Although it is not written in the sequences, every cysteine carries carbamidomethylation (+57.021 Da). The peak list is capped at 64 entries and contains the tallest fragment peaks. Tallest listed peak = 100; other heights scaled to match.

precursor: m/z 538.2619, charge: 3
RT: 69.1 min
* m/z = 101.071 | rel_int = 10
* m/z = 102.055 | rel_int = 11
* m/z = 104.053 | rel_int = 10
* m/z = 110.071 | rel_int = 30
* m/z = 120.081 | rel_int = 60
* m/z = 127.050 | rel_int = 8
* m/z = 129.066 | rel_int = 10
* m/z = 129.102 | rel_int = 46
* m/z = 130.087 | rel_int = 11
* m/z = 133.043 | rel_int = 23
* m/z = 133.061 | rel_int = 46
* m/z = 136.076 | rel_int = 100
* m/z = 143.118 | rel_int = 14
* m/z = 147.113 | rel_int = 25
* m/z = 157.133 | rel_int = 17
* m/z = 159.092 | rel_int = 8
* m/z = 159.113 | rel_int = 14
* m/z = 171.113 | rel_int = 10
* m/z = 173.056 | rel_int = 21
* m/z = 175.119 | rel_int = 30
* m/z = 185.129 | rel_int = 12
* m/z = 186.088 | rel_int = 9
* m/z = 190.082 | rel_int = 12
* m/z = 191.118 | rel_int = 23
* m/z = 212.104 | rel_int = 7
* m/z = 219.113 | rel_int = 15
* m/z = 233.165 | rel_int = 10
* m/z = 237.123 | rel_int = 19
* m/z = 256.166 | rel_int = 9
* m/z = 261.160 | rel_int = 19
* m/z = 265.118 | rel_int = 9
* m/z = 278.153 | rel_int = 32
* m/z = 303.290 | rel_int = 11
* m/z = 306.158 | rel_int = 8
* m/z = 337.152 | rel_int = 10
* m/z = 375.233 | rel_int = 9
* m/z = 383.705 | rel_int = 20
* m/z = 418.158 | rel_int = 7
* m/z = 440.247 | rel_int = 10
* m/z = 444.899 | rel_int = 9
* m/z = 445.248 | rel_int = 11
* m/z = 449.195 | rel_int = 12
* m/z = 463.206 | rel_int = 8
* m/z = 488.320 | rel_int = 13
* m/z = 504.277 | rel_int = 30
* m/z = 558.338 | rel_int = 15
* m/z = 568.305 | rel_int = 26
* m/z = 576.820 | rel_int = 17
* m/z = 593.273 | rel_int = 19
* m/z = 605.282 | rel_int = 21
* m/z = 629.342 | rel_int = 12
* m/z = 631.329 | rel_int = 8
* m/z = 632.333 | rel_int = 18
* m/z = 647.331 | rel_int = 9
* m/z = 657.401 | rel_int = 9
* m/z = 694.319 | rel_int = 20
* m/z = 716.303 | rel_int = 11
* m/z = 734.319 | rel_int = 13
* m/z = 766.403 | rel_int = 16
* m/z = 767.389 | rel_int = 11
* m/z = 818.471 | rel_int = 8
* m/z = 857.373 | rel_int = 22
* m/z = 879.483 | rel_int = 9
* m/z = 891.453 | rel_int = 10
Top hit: MREIVHIQAGQCGN
Est. probability: 50%
Other possibilities: MREIVHLQAGQCGN (50%)
These differ only by I and L, which have the same mass.
Measured neutral mass: 1611.764 Da
Peak assignments for the first candidate:
| m/z | ion |
|---|---|
| 133.06 | y1 |
| 190.08 | y2 |
| 629.34 | b5 |
| 766.40 | b6 |
| 383.71 | b6++ |
| 879.48 | b7 |
| 440.25 | b7++ |
| 504.28 | b8++ |
| 568.31 | b10++ |
| 632.33 | b11++ |
| 173.06 | y2-NH3 |
| 101.07 | imm(Q) |
| 102.06 | imm(E) |
| 104.05 | imm(M) |
| 110.07 | imm(H) |
| 133.04 | imm(C(cam)) |

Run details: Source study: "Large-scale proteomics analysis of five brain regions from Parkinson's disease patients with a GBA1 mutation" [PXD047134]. Sample organism: Homo sapiens. Conditions of this sample: material: brain tissue; clinical group: idiopathic Parkinson's disease. The proteins were cleaved with trypsin. Instrument: Q Exactive HF (fragmentation by HCD).